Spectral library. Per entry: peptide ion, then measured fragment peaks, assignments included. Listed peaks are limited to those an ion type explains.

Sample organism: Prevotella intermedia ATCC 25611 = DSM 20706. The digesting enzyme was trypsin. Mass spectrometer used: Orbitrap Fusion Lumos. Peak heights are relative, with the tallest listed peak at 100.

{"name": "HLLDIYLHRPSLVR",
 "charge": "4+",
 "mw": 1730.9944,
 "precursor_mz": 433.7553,
 "peaks": [[110.071,34,"imm(H)"],[136.075,86,"imm(Y)"],[158.092,5,"y1-NH3"],[175.119,29,"y1"],[201.123,3,"int. SL"],[223.155,26,"a2"],[251.150,45,"b2"],[257.161,2,"y2-NH3"],[274.188,3,"y2"],[288.843,10,"y7(3+)"],[294.167,5,"int. HR"],[326.538,3,"y8(3+)"],[326.873,4,"y8(3+)+i"],[342.202,5,"int. LLD"],[346.224,10,"b3-H2O"],[364.233,18,"b3"],[380.892,2,"y9(3+)"],[407.251,3,"int. LHR"],[414.213,3,"int. YLH"],[424.248,16,"y7-NH3(2+)"],[451.266,3,"a4"],[461.251,4,"b4-H2O"],[474.303,2,"y4"],[479.261,78,"b4"],[480.790,8,"y8-NH3(2+)"],[489.303,100,"y8(2+)"],[554.330,3,"y5-NH3"],[562.322,5,"y9-NH3(2+)"],[564.350,15,"a5"],[570.835,61,"y9(2+)"],[592.344,30,"b5"],[627.377,7,"y10(2+)"],[684.890,12,"y11(2+)"],[710.430,8,"y6-NH3"],[741.432,3,"y12(2+)"],[755.407,10,"b6"],[847.487,3,"y7-NH3"]]}
Conf.: 99%

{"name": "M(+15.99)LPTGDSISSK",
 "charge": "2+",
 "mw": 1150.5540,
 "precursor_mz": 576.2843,
 "peaks": [[84.080,5,"imm(K-NH3)"],[86.096,6,"imm(L/I)"],[129.102,20,"y1-H2O"],[130.086,5,"y1-NH3"],[147.113,8,"y1"],[171.113,5,"int. PT-CO"],[183.149,8,"int. LP-CO"],[197.128,3,"b2-CH4SO"],[199.108,4,"int. PT"],[211.144,5,"int. LP"],[233.132,100,"a2"],[234.146,2,"y2"],[261.126,12,"b2"],[321.177,7,"y3"],[371.156,5,"int. PTGD"],[446.225,24,"y9(2+)"],[458.189,4,"int. PTGDS"],[521.294,7,"y5"],[544.286,3,"parent-CH4SO(2+)"],[571.273,3,"int. PTGDSI"],[693.341,11,"y7"],[794.389,11,"y8"],[873.430,6,"y9-H2O"],[891.441,76,"y9"]]}
Conf.: 99%

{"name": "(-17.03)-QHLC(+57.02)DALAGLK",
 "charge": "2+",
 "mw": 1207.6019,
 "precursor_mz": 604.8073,
 "peaks": [[86.096,100,"imm(L/I)"],[101.071,8,"imm(Q)"],[110.071,20,"imm(H)"],[129.102,42,"y1-H2O"],[130.086,12,"y1-NH3"],[147.113,35,"y1"],[221.103,28,"a2"],[249.098,63,"b2"],[317.218,10,"y3"],[362.181,13,"b3"],[388.255,14,"y4"],[637.241,12,"b5"],[708.276,11,"b6"],[847.437,30,"y8"],[960.516,14,"y9"]]}
Conf.: 99%

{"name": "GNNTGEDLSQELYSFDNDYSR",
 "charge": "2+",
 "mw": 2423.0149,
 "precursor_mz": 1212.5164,
 "peaks": [[136.075,11,"imm(Y)"],[172.072,12,"b2"],[175.119,20,"y1"],[188.102,4,"int. NT-CO"],[216.098,14,"int. NT"],[229.093,4,"int. NN"],[262.151,12,"y2"],[269.088,6,"b3-NH3"],[286.115,8,"b3"],[288.118,4,"int. TGE"],[302.098,4,"int. GED"],[370.135,7,"b4-NH3"],[387.162,9,"b4"],[425.215,55,"y3"],[540.242,14,"y4"],[555.221,5,"b6-H2O"],[637.259,6,"y5-NH3"],[654.285,65,"y5"],[671.227,7,"b7-NH3"],[769.312,25,"y6"],[784.309,7,"b8-NH3"],[916.381,29,"y7"],[985.393,5,"y8-H2O"],[986.391,6,"y8-NH3"],[1003.412,100,"y8"],[1148.465,7,"y9-H2O"],[1166.475,62,"y9"],[1279.558,48,"y10"],[1390.589,9,"y11-H2O"],[1408.604,40,"y11"],[1519.640,17,"y12-NH3"],[1536.665,18,"y12"],[1605.687,7,"y13-H2O"],[1623.693,57,"y13"],[1736.775,15,"y14"],[1834.789,6,"y15-NH3"],[1851.808,18,"y15"]]}
Conf.: 99%